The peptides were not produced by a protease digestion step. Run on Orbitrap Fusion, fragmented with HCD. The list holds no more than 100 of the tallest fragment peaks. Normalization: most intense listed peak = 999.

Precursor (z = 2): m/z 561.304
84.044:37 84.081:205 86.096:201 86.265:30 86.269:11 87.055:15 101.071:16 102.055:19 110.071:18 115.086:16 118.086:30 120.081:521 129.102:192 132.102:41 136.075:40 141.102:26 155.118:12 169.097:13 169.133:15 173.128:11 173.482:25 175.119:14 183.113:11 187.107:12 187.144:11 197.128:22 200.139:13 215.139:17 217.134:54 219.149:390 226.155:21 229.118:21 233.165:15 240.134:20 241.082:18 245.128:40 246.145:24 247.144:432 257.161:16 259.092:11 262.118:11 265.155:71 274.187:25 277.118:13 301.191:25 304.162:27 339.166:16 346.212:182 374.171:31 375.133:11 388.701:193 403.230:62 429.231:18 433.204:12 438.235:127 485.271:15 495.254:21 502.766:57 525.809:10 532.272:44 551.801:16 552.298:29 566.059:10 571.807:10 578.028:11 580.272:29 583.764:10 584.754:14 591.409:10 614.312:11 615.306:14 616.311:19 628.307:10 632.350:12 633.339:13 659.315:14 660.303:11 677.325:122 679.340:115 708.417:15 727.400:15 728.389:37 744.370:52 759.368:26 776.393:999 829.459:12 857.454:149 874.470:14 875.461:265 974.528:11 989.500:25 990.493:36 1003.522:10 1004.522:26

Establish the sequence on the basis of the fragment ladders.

The precursor ion at m/z 561.304 carries charge 2+, so its neutral mass is 1120.593 Da.

y ladder, starting at 19.018 for water plus a proton, read from the C-terminus:
y1 118.086: +99.068 = V
y2 274.187: +156.101 = R
y3 403.230: +129.043 = E
y4 532.272: +129.042 = E
y5 679.340: +147.068 = F
y6 776.393: +97.053 = P
y7 875.461: +99.068 = V
y8 974.528: +99.067 = V
The gap from the last y ion to the whole peptide (MH+) is 147.07, which corresponds to F

Here is the b series, read from the N-terminus and starting from a proton (1.007):
b2 247.144: +246.137 = possibly F + V
b3 346.212: +99.068 = V
b 1004.522: +658.310 = a stretch that the mass alone does not identify
Final b -> MH+ less water: 99.07 = V

Matched to FVVPFEERV, 1120.592 Da calc.

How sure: 0.99
Assigned peaks:
776.393 y6
120.081 imm. F
247.144 b2
219.149 a2
875.461 y7
388.701 y6++
346.212 b3
857.454 y7-H2O
438.235 y7++
679.340 y5
403.230 y3
502.766 b8++
217.134 internal PF-CO
532.272 y4
245.128 internal PF
84.044 imm. E-H2O
374.171 internal PFE
118.086 y1
552.298 parent-H2O++
759.368 y6-NH3
1004.522 b8
274.187 y2
197.128 internal VP
102.055 imm. E
241.082 internal EE-H2O
429.231 y7-H2O++
257.161 y2-NH3
169.133 internal VP-CO
659.315 internal PFEER
277.118 internal FE
974.528 y8
259.092 internal EE